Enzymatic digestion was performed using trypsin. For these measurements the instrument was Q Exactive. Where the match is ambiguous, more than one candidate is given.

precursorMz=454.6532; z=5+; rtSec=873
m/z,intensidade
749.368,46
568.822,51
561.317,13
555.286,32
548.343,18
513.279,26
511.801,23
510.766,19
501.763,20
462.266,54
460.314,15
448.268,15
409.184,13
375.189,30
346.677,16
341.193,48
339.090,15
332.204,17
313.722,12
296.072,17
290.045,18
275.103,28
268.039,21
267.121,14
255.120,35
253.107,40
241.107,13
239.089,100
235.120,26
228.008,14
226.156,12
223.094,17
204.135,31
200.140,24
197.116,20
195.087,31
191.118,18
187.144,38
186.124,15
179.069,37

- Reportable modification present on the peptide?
  None.

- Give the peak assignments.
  {"204.135": "y(2)", "341.193": "y(3)", "555.286": "y(5)", "346.677": "y(6)(2+)", "749.368": "y(7)", "375.189": "y(7)(2+)", "510.766": "y(10)(2+)", "561.317": "b(4)", "462.266": "b(7)(2+)", "511.801": "b(8)(2+)", "568.822": "b(9)(2+)", "186.124": "y(2)-H2O", "501.763": "y(10)-H2O(2+)", "409.184": "int GHVD"}

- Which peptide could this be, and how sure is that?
  #1 FERKKPHVNIGTIGHVDHGK (0.99)

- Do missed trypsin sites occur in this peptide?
  2, C-terminal to R3 and K4.